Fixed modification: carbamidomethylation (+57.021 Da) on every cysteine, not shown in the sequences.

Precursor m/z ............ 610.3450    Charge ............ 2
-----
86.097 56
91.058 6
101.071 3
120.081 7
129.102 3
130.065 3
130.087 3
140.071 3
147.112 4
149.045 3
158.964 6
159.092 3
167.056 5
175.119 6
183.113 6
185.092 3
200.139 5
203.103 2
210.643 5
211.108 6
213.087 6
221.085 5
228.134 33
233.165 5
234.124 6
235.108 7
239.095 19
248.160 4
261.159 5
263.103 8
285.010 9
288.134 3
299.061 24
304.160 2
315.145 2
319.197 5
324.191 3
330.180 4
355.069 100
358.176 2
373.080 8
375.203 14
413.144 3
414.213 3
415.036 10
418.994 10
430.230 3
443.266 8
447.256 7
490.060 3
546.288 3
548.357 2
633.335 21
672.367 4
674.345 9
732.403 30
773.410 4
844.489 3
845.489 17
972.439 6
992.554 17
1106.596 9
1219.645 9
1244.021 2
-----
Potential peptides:
#1 INFIVWQATK [very strong, 99%]
Modifications: none
Theoretical neutral mass: 1218.6761 Da
Mass error: -0.5 ppm
Matched intensity: 45%
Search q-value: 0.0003
From protein: Uncharacterized protein (NCAV_0122, A0A2K5ANV6)
Location: 111-120
Taxon: Candidatus Nitrosocaldus
Neutral mass: 1218.675 Da
Order taken from the database: none
Peak labels:
  86.097 Imm-L/I
  101.071 Imm-Q
  120.081 Imm-F
  129.102 y1-H2O
  130.087 y1-NH3
  147.112 y1
  159.092 Imm-W
  200.139 a2
  211.108 b2-NH3
  228.134 b2
  233.165 internal FI-CO
  248.160 y2
  261.159 internal FI
  315.145 internal WQ
  319.197 y3
  358.176 b3-NH3
  375.203 b3
  414.213 internal VWQ
  430.230 y4-NH3
  447.256 y4
  633.335 y5
  732.403 y6
  845.489 y7
  992.554 y8
  1106.596 y9

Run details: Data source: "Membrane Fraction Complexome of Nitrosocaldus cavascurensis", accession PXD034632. The sample analysed here came from Candidatus Nitrosocaldus cavascurensis. Sample conditions: material: cell membrane fraction; medium: freshwater medium with 1 mM ammonium chloride and 1 mM pyruvate; setting: bioreactor batch culture at 68 °C, pH 7.0; extract: n-dodecyl-beta-D-maltoside solubilized membrane proteins, blue-native PAGE gel bands. Digestion was done with trypsin. Note that the instrument was Q Exactive HF. Fragments with a clear isotope pattern were recalculated as singly charged ions.